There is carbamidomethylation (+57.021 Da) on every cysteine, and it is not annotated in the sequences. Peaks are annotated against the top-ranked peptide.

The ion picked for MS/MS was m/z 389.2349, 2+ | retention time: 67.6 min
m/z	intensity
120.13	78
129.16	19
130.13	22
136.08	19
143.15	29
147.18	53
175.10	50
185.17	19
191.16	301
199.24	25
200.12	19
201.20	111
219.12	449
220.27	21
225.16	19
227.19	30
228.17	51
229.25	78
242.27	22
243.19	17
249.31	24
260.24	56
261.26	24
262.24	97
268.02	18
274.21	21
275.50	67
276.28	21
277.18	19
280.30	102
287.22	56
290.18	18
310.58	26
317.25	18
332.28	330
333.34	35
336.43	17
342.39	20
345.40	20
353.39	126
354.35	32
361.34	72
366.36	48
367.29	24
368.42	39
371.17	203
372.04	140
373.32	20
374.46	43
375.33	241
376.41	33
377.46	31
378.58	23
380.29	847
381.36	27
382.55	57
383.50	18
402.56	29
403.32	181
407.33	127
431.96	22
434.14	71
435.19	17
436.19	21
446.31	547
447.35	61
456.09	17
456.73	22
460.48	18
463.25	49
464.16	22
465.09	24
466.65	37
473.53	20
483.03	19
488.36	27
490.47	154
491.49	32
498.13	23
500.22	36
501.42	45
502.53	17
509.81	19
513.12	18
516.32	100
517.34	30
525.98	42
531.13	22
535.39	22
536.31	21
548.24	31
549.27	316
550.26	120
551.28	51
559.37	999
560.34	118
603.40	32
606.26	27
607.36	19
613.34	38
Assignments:
mz,ion
175.10,y1 +R
262.24,y2 +S
375.33,y3 +L
446.31,y4 +A
559.37,y5 +L
280.30,y5^2
219.12,b2 +AF
332.28,b3 +L
403.32,b4 +A
516.32,b5 +L
603.40,b6 +S
201.20,b2-18
191.16,a2
380.29,precursor-18^2
120.13,imm(F)
376.41,y3 M+1
447.35,y4 M+1
517.34,b5 M+1
560.34,y5 M+1
Potential peptides:
1. AFLALSR	99%
Modifications: none
Elemental formula: C36H60N10O9
Share of listed intensity explained: 58%
Cleavages seen: 5 of 6
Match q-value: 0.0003
Observed mass: 776.455 Da

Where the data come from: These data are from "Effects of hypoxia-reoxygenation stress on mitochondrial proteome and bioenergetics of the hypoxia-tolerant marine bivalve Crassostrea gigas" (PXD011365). Taxon: Magallana gigas. Sample conditions: material: gill mitochondria; extract: phosphoprotein-enriched mitochondrial proteins. Proteins were subjected to digestion with trypsin. The data were collected using CID fragmentation. Fragment tolerance: 0.5 m/z.